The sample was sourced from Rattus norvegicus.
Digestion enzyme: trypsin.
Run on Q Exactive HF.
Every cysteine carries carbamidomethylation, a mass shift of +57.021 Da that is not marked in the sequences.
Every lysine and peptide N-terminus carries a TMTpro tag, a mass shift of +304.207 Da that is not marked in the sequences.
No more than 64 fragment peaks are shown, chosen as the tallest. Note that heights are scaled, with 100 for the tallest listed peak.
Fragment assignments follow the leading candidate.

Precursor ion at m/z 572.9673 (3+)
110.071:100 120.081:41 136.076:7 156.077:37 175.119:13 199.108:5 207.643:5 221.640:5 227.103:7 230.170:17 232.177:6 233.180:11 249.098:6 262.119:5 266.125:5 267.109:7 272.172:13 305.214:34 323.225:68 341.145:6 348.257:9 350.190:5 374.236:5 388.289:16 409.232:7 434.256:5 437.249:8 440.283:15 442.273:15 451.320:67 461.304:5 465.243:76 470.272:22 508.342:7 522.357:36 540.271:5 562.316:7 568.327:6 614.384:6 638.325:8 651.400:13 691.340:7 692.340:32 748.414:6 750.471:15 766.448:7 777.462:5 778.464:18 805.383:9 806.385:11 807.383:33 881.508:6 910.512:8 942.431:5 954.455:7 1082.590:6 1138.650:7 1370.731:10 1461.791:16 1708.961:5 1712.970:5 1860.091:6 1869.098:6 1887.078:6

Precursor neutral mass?
It is 1715.880 Da, since (m/z − 1.00728) × 3 gives that value.

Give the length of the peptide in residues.
Number of residues: 9.

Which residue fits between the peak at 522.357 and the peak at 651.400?
The separation is 129.043, consistent with glutamate (E) at residue mass 129.043.

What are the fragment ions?
451.320,y1 +K
522.357,y2 +A
651.400,y3 +E
465.243,b1 +C
691.340,b3 +PE
805.383,b4 +N
748.414,y4-NH3
437.249,a1
341.145,internal PEN
120.081,F immonium
305.214,intact tag

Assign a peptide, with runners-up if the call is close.
CPENFNEAK
Estimated probability: 99%

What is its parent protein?
Metabotropic glutamate receptor 2 (Grm2, P31421), residues 752 to 760 (not unique: other genes encoding it, 1).

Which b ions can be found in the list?
b1, b3 and b4.

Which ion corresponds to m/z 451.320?
Peak m/z 451.320 -> y1: the last residue (K), charge 1+.

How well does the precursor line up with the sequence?
The m/z should be 572.9672 in theory, so the error is +0.2 ppm.